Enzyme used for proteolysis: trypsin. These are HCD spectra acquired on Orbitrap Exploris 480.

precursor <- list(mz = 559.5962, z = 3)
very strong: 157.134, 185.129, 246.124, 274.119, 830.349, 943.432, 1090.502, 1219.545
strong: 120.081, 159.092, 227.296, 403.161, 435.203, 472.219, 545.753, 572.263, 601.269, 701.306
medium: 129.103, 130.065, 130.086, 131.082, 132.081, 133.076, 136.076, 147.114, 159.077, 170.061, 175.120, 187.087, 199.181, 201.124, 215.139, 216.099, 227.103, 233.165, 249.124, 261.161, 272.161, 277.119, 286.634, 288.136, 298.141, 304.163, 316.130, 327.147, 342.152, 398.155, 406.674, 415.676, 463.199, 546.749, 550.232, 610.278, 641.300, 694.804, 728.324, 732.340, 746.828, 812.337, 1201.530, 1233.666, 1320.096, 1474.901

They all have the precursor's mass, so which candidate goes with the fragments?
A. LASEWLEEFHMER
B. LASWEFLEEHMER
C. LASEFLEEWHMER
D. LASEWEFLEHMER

Answer B: LASWEFLEEHMER. The number of matched b and y ions is 10 for A, 17 for B, 8 for C and 11 for D.

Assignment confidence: 0.99
Interpreted peaks:
m/z 120.081: imm(F)
m/z 131.082: int. AS-CO
m/z 157.134: a2
m/z 159.077: int. AS
m/z 159.092: imm(W)
m/z 175.120: y1
m/z 185.129: b2
m/z 233.165: int. FL-CO
m/z 246.124: int. SW-CO
m/z 249.124: int. EF-CO
m/z 261.161: int. FL
m/z 272.161: b3
m/z 274.119: int. SW
m/z 277.119: int. EF
m/z 286.634: y4++
m/z 288.136: int. WE-CO
m/z 304.163: y2
m/z 316.130: int. WE
m/z 342.152: y5-H2O++
m/z 403.161: int. SWE
m/z 406.674: y6-H2O++
m/z 415.676: y6++
m/z 435.203: y3
m/z 463.199: int. WEF
m/z 472.219: y7++
m/z 545.753: y8++
m/z 550.232: int. SWEF
m/z 572.263: y4
m/z 601.269: y9-H2O++
m/z 610.278: y9++
m/z 694.804: y10-NH3++
m/z 701.306: y5
m/z 746.828: y11++
m/z 812.337: y6-H2O
m/z 830.349: y6
m/z 943.432: y7
m/z 1090.502: y8
m/z 1201.530: y9-H2O
m/z 1219.545: y9